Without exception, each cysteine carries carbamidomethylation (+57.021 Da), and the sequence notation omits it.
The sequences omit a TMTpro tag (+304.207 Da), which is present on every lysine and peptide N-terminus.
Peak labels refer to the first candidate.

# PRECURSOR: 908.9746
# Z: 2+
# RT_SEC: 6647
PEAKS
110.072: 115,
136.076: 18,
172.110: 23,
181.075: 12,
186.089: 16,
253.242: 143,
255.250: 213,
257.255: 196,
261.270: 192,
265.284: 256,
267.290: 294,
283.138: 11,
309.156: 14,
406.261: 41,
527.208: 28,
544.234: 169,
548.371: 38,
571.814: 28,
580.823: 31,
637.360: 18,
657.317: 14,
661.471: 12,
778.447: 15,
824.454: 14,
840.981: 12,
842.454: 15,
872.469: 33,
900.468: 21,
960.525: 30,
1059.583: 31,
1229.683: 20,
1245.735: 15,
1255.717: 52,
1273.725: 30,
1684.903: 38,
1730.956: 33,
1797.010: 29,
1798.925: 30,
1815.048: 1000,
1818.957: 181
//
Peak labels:
544.234: y5
657.317: y6 +I
960.525: b6
1059.583: b7 +V
580.823: b8++ +T
1273.725: b9 +I
637.360: b9++
842.454: b13++
527.208: y5-NH3
571.814: b8-H2O++
1255.717: b9-H2O
900.468: precursor-NH3++
110.072: imm H
Candidates, best first:
- FLSNGHVTIPGQQD (confidence 0.80)
- anything else (confidence 0.20)

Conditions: The sample comes from Cricetulus griseus. The sample: run type: fraction series; strain: CHO-K1 GS; material: cells; extract: tryptic peptides, high pH reversed-phase fraction; fraction: fraction 3. The protease here was trypsin. The mass spectrometer was timsTOF Pro.